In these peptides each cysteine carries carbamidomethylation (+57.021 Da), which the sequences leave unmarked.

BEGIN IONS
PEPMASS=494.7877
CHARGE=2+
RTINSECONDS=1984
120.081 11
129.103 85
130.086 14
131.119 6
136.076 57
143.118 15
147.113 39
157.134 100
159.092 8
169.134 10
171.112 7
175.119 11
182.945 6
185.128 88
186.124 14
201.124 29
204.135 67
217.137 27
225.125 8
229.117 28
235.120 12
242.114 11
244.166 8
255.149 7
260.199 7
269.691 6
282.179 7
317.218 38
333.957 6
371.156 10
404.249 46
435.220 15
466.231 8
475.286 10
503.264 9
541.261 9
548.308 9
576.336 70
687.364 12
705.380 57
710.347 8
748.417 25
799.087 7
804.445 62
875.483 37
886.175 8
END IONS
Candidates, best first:
1) IAVETASLGK (50%)
2) IAVETASIGK (50%)
The I/L forms fit the peaks equally well.
Observed mass: 987.561 Da
Fragment assignments under the best match:
ion	m/z
y1-H2O	129.103
y1-NH3	130.086
internal AV-CO	143.118
y1	147.113
a2	157.134
internal AV	171.112
b2	185.128
y2-H2O	186.124
internal SL	201.124
y2	204.135
internal VE	229.117
y3	317.218
y4	404.249
y5	475.286
y6	576.336
y7-H2O	687.364
y7	705.380
y8	804.445
y9	875.483

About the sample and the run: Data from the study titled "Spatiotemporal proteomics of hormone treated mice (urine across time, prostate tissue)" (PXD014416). The sample is from Mus musculus. The protease used was trypsin. Fragment spectra were generated by HCD and measured on Q Exactive.